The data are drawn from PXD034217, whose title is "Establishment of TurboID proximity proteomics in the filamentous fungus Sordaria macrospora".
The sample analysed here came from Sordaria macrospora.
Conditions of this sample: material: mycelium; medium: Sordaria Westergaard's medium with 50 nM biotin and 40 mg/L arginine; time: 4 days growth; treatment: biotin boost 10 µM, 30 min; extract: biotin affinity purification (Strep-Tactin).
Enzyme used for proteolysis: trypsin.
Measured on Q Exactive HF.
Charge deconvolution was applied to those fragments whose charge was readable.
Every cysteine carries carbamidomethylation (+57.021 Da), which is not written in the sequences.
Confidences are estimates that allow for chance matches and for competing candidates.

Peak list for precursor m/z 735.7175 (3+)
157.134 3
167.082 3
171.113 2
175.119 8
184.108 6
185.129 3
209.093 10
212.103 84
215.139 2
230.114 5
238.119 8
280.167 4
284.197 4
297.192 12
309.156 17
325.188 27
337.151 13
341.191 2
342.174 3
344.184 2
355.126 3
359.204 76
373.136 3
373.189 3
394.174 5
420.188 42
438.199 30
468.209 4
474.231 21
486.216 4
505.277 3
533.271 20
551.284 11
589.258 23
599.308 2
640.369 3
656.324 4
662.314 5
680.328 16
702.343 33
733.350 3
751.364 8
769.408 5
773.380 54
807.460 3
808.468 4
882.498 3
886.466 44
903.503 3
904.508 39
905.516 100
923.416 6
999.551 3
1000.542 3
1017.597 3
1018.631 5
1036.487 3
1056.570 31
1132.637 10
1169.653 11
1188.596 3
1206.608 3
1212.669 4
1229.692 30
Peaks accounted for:
  175.119 y1
  359.204 y3
  474.231 y4
  589.258 y5
  702.343 y6
  773.380 y7
  886.466 y8
  999.551 y9
  1056.570 y10
  1169.653 y11
  209.093 b2
  337.151 b4
  438.199 b5
  551.284 b6
  680.328 b7
  751.364 b8
  923.416 b10
  1036.487 b11
  1206.608 b13
  341.191 y3-H2O
  342.174 y3-NH3
  420.188 b5-H2O
  533.271 b6-H2O
  662.314 b7-H2O
  733.350 b8-H2O
  1188.596 b13-H2O
  238.119 a3
  309.156 a4
  157.134 int(LA-CO)
  171.113 int(LG)
  185.129 int(LA)
  212.103 int(GAT-H2O)
  215.139 int(TL)
  230.114 int(GAT)
  284.197 int(ILG)
  344.184 int(TLE)
  373.136 int(EAGD)
Top hit: [-17.0265]-QPGATLEAGDILGILALDDPSR (0.99)
Mods: cyclisation to pyroglutamate on the N-terminus; Monoisotopic mass: 2204.1325 Da; Precursor mass error: -0.8 ppm; Matched intensity: 68%; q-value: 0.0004; Order not fixed by the main ion series: Q1-P2, G3-A4, G9-D10, P20-S21